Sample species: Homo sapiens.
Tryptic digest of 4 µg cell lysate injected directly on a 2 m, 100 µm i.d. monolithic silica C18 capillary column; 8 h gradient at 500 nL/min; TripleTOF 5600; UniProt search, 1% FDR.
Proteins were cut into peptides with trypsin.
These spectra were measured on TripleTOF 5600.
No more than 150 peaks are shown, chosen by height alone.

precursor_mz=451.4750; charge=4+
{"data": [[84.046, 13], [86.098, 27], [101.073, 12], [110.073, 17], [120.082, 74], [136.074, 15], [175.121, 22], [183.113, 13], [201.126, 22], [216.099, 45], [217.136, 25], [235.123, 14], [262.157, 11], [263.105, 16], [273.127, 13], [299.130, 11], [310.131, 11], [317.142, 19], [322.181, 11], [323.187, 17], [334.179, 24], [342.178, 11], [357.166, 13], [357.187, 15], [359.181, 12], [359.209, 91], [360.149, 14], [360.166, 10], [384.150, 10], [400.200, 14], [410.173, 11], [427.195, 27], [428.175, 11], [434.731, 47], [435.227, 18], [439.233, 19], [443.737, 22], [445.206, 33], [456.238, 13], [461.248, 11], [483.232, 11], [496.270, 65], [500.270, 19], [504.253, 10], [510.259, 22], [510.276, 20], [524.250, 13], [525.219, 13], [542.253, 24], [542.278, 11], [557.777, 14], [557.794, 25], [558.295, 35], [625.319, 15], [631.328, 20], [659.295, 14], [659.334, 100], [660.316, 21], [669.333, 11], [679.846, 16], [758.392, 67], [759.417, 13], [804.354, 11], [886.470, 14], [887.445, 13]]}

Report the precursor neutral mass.
The value is 1801.871 Da, the product of (m/z − 1.00728) and 4.

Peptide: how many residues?
15 residues long.

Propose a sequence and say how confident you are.
TNTQPFDLQVYHPSR (almost certain)

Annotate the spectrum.
imm. Q-NH3	84.046
imm. L/I	86.098
imm. Q	101.073
imm. H	110.073
imm. F	120.082
imm. Y	136.074
y(1)	175.121
b(2)	216.099
int HP	235.123
y(2)	262.157
int FD	263.105
b(3)-H2O	299.130
b(3)	317.142
y(3)-NH3	342.178
y(3)	359.209
int VYH	400.200
b(4)-H2O	427.195
b(4)-NH3	428.175
y(7)-H2O++	434.731
y(7)-NH3++	435.227
y(7)++	443.737
b(4)	445.206
y(4)	496.270
y(8)++	500.270
b(5)-H2O	524.250
b(5)	542.253
y(9)++	557.794
y(9)++ isotope	558.295
y(10)++	631.328
y(5)	659.334
y(11)++	679.846
y(6)	758.392
b(7)	804.354
y(7)	886.470

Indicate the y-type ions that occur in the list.
y1, y2, y3, y4, y5, y6, y7, y8, y9, y10 and y11.

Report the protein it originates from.
Prolow-density lipoprotein receptor-related protein 1 (LRP1, Q07954), residues 1518 to 1532.

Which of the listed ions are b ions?
b2, b3, b4, b5 and b7.